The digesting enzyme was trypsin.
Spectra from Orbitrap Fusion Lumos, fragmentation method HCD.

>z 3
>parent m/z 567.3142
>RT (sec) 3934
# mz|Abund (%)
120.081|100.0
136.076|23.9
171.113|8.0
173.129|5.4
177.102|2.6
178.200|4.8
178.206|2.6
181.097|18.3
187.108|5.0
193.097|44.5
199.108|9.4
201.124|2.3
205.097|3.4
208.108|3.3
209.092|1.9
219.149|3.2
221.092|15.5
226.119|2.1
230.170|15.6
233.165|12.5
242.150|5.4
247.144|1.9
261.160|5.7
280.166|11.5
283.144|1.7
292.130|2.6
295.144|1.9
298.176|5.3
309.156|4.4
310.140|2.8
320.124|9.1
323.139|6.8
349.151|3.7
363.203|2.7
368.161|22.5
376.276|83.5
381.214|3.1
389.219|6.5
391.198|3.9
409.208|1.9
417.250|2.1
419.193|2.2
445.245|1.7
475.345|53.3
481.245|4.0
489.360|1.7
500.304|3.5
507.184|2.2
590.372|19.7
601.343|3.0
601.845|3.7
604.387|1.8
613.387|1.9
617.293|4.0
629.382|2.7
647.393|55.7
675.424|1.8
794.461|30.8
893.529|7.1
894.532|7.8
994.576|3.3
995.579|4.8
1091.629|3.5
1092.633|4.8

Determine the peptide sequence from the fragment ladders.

The 3+ precursor at m/z 567.3142 corresponds to a neutral mass of 1698.921 Da.

The y ladder begins at 19.018 (water plus a proton) and is read from the C-terminus:
y1 376.276: +357.258 = K(+229.16)
y2 475.345: +99.069 = V
y3 590.372: +115.027 = D
y4 647.393: +57.021 = G
y5 794.461: +147.068 = F
y6 893.529: +99.068 = V
y7 994.576: +101.047 = T
y8 1091.629: +97.053 = P
Whole peptide (MH+) minus the last y ion: 608.30 = an unassigned stretch

b-ion ladder, read starting at the N-terminus, from a single proton (1.007):
b2 221.092: +220.085 = tentatively G + Y, order unknown
b3 368.161: +147.069 = F
b4 481.245: +113.084 = L/I

Between the cleavages of b 481.245 and y 1091.629, by the precursor mass: 128.06 = Q

Reading, N- to C-terminus: [220.085 Da]FLQPTVFGDVK(tmt) (unresolved stretches are given as masses). Any L could be I.

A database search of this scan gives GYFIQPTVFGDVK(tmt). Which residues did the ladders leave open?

220.085 = GY (calculated 220.085)
Total: 1698.918 Da calculated, 1698.921 Da from the precursor.

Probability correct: 0.99
Fragment annotation:
y1: 376.276
y2: 475.345
y3: 590.372
y4: 647.393
y5: 794.461
y6: 893.529
y7: 994.576
y8: 1091.629
b2: 221.092
b3: 368.161
b4: 481.245
y4-18: 629.382
y5-17^2+: 389.219
y9-18^2+: 601.343
a2: 193.097
internal PT-28: 171.113
internal TV-28: 173.129
internal FG-28: 177.102
internal PT-18: 181.097
internal PT: 199.108
internal TV: 201.124
internal FG: 205.097
internal VF-28: 219.149
internal QP: 226.119
internal FI-28: 233.165
internal IQ: 242.150
internal VF: 247.144
internal FI: 261.160
internal PTV-18: 280.166
internal PTV: 298.176
internal FGD: 320.124
internal VFGD: 419.193
internal PTVF: 445.245
internal PTVFGD: 617.293
immonium F: 120.081
immonium Y: 136.076
intact tag: 230.170
y9-18^2+ iso1: 601.845
y6 iso1: 894.532